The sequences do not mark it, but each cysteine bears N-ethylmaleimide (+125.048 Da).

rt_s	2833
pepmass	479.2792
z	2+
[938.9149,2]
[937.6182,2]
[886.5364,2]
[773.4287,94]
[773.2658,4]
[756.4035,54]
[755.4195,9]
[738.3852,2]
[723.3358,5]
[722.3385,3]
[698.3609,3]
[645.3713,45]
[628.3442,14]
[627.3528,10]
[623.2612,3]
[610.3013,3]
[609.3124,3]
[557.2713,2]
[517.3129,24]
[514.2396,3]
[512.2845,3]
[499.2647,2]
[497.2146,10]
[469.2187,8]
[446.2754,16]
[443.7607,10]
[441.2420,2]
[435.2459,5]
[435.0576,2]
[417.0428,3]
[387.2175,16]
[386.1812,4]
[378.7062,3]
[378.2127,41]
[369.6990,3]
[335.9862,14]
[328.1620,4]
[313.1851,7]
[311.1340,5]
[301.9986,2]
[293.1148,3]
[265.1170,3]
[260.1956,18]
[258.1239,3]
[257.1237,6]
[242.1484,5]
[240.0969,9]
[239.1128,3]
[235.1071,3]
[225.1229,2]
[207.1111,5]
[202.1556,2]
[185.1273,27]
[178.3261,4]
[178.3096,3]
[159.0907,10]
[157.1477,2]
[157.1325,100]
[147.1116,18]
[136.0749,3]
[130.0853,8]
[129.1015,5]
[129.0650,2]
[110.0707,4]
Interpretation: ALQQAWLK - almost certain
Mods: none | Calculated monoisotopic mass: 956.5444 Da | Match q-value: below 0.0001 | Precursor neutral mass: 956.544 Da | Peptide ends: one end was not made by the enzyme
Ion assignments: y1-H2O 129.1015, y1-NH3 130.0853, y1 147.1116, a2 157.1325, imm(W) 159.0907, b2 185.1273, int LQ 242.1484, int QQ 257.1237, int AW 258.1239, y2 260.1956, b3 313.1851, int QQA 328.1620, y6-NH3 2+ 378.7062, int QAW 386.1812, y6 2+ 387.2175, y7-NH3 2+ 435.2459, b4 441.2420, y7 2+ 443.7607, y3 446.2754, int QAWL 499.2647, b5 512.2845, int QQAW 514.2396, y4 517.3129, y5-NH3 628.3442, y5 645.3713, b6 698.3609, y6-NH3 756.4035, y6 773.4287

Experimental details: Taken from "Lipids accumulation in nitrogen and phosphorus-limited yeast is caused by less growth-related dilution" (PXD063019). Species in the dataset: Yarrowia lipolytica and Rhodotorula toruloides. Recorded for this sample: strain: IFO0880; material: cells; method: label-free data-dependent acquisition, Orbitrap Fusion Lumos. The protease used was trypsin. Fragmentation was carried out by HCD.